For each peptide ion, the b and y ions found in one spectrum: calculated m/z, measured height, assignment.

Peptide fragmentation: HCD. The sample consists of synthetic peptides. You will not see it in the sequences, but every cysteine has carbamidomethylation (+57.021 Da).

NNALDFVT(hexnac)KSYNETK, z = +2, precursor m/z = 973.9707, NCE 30
147.113 60 (y1); 229.093 820 (b2); 248.160 340 (y2);
300.130 1000 (b3); 413.214 110 (b4); 528.241 200 (b5);
654.309 80 (y5); 675.310 70 (b6); 741.341 360 (y6);
869.436 240 (y7)

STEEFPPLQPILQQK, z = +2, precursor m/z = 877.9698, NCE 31
147.113 40 (y1); 189.087 60 (b2); 275.171 40 (y2);
318.130 80 (b3); 403.230 40 (y3); 447.172 230 (b4);
516.314 70 (y4); 532.827 50 (y9 2+); 581.353 840 (y10 2+);
594.241 40 (b5); 654.887 30 (y11 2+); 691.293 10 (b6);
726.451 340 (y6); 854.509 30 (y7); 967.594 30 (y8);
1029.489 30 (b9); 1064.646 210 (y9); 1161.699 1000 (y10);
1308.767 70 (y11)

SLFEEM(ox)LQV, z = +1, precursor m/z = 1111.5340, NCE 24
359.229 60 (y3); 506.264 220 (y4); 606.277 150 (b5);
635.307 160 (y5); 753.312 560 (b6); 764.349 90 (y6);
866.396 1000 (b7); 911.418 200 (y7); 994.455 930 (b8)

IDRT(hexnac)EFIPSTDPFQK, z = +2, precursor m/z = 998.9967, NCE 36
147.113 80 (y1); 275.171 270 (y2); 385.219 60 (b3);
422.240 110 (y3); 519.293 1000 (y4); 634.320 20 (y5);
818.389 40 (b5); 919.452 250 (y8); 965.457 90 (b6);
1078.542 170 (b7); 1478.701 680 (b11)

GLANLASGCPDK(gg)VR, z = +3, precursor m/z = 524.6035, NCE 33
171.113 270 (b2); 175.119 120 (y1); 242.150 90 (b3);
274.187 70 (y2); 356.193 50 (b4); 364.706 310 (y5 2+);
444.721 90 (y6 2+); 469.277 40 (b5); 473.232 30 (y7 2+);
516.325 130 (y3); 516.748 70 (y8 2+); 552.267 60 (y9 2+);
608.809 40 (y10 2+); 627.346 10 (b7); 631.352 100 (y4);
684.367 10 (b8); 701.349 10 (y12 2+); 728.405 1000 (y5);
888.436 70 (y6); 945.457 180 (y7); 1032.489 270 (y8);
1103.526 160 (y9); 1216.610 10 (y10)

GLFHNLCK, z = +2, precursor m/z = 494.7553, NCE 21
147.113 150 (y1); 171.113 110 (b2); 307.143 130 (y2);
318.181 90 (b3); 336.168 260 (y5 2+); 409.703 1000 (y6 2+);
420.228 40 (y3); 455.240 140 (b4); 466.245 280 (y7 2+);
534.270 260 (y4); 569.283 40 (b5); 671.329 450 (y5);
682.367 180 (b6); 818.398 310 (y6); 842.398 240 (b7);
931.482 20 (y7)

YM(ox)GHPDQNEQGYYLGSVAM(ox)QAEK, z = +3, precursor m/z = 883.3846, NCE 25
147.113 30 (y1); 276.155 20 (y2); 347.193 50 (y3);
475.251 30 (y4); 505.186 30 (b4); 525.268 50 (y10 2+);
544.709 10 (b9 2+); 606.800 80 (y11 2+); 608.738 90 (b10 2+);
622.286 90 (y5); 637.249 200 (b11 2+); 693.324 360 (y6);
718.780 430 (b12 2+); 780.872 20 (y14 2+); 792.392 80 (y7);
800.312 380 (b13 2+); 845.325 20 (b7); 856.854 220 (b14 2+);
879.424 220 (y8); 885.365 100 (b15 2+); 928.881 30 (b16 2+);
936.445 1000 (y9); 1049.530 430 (y10); 1072.484 20 (y19 2+);
1088.410 90 (b9); 1212.593 240 (y11); 1216.469 50 (b10);
1273.490 60 (b11); 1432.678 30 (y13); 1436.554 90 (b12);
1599.617 50 (b13)

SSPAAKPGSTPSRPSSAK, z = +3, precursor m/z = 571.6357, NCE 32
147.113 67 (y1); 175.071 178 (b2); 343.161 67 (b4);
414.198 22 (b5); 415.230 67 (y8 2+); 489.267 22 (y5);
537.781 44 (y11 2+); 586.307 1000 (y12 2+); 650.354 178 (y13 2+);
685.873 178 (y14 2+); 721.392 178 (y15 2+); 769.918 444 (y16 2+);
829.453 111 (y8); 1171.607 178 (y12)